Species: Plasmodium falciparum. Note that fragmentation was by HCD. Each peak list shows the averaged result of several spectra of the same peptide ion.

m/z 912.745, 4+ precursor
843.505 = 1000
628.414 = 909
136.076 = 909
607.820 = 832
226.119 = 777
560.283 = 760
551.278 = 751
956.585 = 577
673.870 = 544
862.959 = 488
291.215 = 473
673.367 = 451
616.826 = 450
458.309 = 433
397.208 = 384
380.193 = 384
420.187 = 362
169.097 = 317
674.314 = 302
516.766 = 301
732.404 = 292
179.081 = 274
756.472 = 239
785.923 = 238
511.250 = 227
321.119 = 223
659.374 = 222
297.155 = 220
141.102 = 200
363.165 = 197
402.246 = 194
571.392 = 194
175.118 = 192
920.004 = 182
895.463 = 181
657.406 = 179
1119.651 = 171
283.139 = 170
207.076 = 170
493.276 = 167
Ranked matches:
1. [+144.1021]-TFPIEYHSLIPQATIPAIDNYYLSQGLIGLR	confident, 99%
Mods: an iTRAQ 4-plex tag on the N-terminus
Chemical formula: C168[13C]3H263N40[15N]O47
Theoretical neutral mass: 3646.9521 Da
Explained intensity: 79%
Backbone bonds with an ion: 15 of 30
Order not fixed by the main ion series: T1-E5, P11-Q12, A13-Y21, I28-L30
Peak annotations:
843.51 → y8
628.41 → y6
136.08 → imm. Y
607.82 → b9-H2O^2
226.12 → int PQ
560.28 → b8^2
551.28 → b8-H2O^2
956.59 → y9
673.87 → b10^2 isotope
862.96 → b14-H2O^2
673.37 → b10^2
616.83 → b9^2
458.31 → y4
397.21 → int PAID
169.10 → int PA
674.31 → int PAIDNY
516.77 → b7^2
732.40 → b5
756.47 → y7
785.92 → b12^2
511.25 → int PAIDN
297.16 → int PQA
141.10 → int PA-CO
571.39 → y5
175.12 → y1
895.46 → b6
1119.65 → y10